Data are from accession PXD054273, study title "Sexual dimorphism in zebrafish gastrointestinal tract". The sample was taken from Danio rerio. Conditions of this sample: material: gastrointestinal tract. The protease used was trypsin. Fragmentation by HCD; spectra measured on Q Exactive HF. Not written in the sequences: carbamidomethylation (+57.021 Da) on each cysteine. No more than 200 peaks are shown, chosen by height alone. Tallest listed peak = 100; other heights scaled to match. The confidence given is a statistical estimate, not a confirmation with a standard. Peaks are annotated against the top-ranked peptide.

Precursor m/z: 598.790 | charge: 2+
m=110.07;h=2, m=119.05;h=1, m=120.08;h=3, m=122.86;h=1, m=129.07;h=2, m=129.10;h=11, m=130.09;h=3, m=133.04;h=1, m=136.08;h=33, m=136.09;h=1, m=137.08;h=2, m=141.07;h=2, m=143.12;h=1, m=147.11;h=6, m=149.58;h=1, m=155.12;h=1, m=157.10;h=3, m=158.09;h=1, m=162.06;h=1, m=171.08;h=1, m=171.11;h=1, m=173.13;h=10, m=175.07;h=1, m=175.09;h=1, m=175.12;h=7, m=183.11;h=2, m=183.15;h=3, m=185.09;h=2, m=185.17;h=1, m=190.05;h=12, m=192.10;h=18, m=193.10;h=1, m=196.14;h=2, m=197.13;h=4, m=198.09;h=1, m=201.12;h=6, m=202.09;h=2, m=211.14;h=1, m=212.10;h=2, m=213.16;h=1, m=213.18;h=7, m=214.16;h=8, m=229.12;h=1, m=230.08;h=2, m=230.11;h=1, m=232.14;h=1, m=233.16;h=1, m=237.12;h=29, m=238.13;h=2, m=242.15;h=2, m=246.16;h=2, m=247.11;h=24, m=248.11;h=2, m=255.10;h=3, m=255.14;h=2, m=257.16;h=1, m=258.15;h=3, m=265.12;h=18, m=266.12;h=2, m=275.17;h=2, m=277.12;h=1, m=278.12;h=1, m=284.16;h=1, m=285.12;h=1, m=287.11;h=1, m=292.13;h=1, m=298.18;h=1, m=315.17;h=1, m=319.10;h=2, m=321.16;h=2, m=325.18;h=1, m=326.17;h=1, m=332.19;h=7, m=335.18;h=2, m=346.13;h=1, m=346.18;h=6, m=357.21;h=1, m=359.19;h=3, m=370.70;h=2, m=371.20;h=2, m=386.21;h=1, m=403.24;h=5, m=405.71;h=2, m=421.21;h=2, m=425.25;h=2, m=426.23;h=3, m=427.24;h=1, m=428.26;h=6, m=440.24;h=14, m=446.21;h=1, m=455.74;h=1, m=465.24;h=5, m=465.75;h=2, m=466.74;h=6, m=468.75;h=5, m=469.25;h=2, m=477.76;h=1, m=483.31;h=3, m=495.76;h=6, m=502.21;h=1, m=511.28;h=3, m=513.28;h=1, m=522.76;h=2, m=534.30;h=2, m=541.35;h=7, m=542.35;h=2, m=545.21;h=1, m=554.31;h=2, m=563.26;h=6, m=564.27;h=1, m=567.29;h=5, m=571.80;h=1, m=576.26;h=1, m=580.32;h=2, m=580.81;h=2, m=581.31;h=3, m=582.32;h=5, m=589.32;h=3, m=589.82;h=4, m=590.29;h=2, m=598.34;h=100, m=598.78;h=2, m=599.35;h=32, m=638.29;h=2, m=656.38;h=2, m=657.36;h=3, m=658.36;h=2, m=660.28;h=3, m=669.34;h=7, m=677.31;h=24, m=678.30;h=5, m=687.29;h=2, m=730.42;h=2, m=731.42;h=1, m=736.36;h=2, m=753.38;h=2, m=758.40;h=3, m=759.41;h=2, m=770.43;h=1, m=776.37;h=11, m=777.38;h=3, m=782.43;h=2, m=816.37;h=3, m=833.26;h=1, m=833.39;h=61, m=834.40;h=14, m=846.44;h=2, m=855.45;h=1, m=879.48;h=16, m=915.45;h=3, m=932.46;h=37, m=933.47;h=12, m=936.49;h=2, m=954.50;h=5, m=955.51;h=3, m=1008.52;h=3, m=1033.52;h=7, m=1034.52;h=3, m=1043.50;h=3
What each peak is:
- 147.11: y1 +K
- 275.17: y2 +Q
- 332.19: y3 +G
- 403.24: y4 +A
- 563.26: y5 +C
- 677.31: y6 +N
- 776.37: y7 +V
- 833.39: y8 +G
- 932.46: y9 +V
- 466.74: y9++
- 1033.52: y10 +T
- 265.12: b2 +YT
- 421.21: b4 +VG
- 129.10: y1-H2O
- 130.09: y1-NH3
- 257.16: y2-H2O
- 258.15: y2-NH3
- 315.17: y3-NH3
- 386.21: y4-NH3
- 660.28: y6-NH3
- 816.37: y8-NH3
- 247.11: b2-H2O
- 346.18: b3-H2O
- 237.12: a2
- 129.07: AG internal
- 157.10: VG internal
- 173.13: TV-CO internal
- 183.11: TV-H2O internal
- 201.12: TV internal
- 133.04: immonium C(cam)
- 136.08: immonium Y
- 137.08: immonium Y M+1
- 238.13: a2 M+1
- 248.11: b2-H2O M+1
- 266.12: b2 M+1
- 564.27: y5 M+1
- 777.38: y7 M+1
- 834.40: y8 M+1
- 933.47: y9 M+1
- 1034.52: y10 M+1
Putative peptide: YTVGVNCAGQK
Est. probability: 99%
Next best: none
Modified residues: only the fixed ones | Formula: C50H81N15O17S | Theoretical neutral mass: 1195.5656 Da | Explained intensity: 46% | Backbone bonds with an ion: 10 of 10 | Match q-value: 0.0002 | From protein: Apical endosomal glycoprotein isoform X1 (si:dkey-11o18.5, A0AC58IAD6) | Residues: 1103-1113 | Neutral mass: 1195.565 Da | Residues the ladder does not order: none